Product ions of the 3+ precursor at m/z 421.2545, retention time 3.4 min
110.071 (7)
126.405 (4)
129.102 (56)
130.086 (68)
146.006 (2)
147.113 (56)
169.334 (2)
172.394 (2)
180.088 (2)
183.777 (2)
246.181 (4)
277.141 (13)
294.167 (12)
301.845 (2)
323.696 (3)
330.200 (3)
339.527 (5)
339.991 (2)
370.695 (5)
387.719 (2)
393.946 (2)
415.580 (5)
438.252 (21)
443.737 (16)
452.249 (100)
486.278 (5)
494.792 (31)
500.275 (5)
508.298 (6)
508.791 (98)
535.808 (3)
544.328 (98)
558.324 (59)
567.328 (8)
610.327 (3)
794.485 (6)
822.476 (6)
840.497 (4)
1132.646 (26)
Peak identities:
y1 +K: 147.113
y2 +V: 246.181
b2 +HR: 294.167
b5²⁺ +PVR: 323.696
b7²⁺ +QE: 452.249
b8²⁺ +L: 508.791
b9²⁺ +V: 558.324
y1-H2O: 129.102
y1-NH3: 130.086
b2-NH3: 277.141
b7-NH3²⁺: 443.737
b8-NH3²⁺: 500.275
prec-NH3³⁺: 415.580
PVRQE internal: 610.327
immonium H: 110.071
Interpretation: HRPVRQELVK (confident)
Modified residues: none
Precursor error: +0.1 ppm
Share of listed intensity explained: 67%
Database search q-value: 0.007
Species: Sordaria macrospora

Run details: The biological material was derived from Sordaria macrospora. The sample: strain: R19027 (wild type); genotype: wild type; genome: PRJNA391581; material: mycelium; time: 7 days; medium: BMM liquid medium; method: trypsin digestion, pH 8. Protein digestion was performed with trypsin.